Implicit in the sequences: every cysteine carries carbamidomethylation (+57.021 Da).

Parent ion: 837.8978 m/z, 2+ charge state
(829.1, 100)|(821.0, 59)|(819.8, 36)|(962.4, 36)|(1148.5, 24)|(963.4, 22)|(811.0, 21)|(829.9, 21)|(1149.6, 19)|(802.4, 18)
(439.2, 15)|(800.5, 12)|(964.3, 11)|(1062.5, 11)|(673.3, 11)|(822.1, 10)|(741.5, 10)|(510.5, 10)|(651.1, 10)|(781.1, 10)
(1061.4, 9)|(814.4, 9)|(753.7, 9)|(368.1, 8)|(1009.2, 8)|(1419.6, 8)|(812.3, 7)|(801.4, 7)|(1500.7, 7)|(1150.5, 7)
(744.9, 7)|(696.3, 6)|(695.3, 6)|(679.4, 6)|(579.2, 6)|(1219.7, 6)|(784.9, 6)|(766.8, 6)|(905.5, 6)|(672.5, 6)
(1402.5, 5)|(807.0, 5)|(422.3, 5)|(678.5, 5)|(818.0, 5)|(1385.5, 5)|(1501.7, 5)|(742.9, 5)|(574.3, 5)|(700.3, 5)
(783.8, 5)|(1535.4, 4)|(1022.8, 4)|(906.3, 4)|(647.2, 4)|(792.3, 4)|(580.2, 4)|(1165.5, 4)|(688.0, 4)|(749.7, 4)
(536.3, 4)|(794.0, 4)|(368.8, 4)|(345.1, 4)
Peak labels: y3 +AVR = 345.1; y8 = 905.5; y9 +G = 962.4; y10 +V = 1061.4; y11 +S = 1148.5; y12 +A = 1219.7; b15 = 1500.7; b3-NH3 = 368.1; b4-NH3 = 439.2; b7-H2O = 695.3; b7-NH3 = 696.3; precursor-H2O++ = 829.1; y9 13C = 963.4; y11 13C = 1149.6; b15 13C = 1501.7
Matches: {"QQQAASVGGNEMEAVR": 0.90}
Mods: none | Theoretical neutral mass: 1673.7791 Da | Mass error: +1.1 ppm | Cleavages seen: 7 of 15 | Protein: Magnesium protoporphyrin IX methyltransferase (KP509_34G008000, A0A8T2QJP0) | Location: 109-124 | Observed mass: 1673.781 Da | Residues whose order the peaks leave open: Q1-A4, G9-E13, A14-V15

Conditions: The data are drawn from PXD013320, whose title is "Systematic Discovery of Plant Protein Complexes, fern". The sample derives from Ceratopteris richardii. Recorded for this sample: run type: fraction series; material: frond extract; extract: native extract, size exclusion chromatography. The digestion used trypsin. Instrument | Orbitrap Fusion. Expect fragment mass errors of up to 0.5 m/z.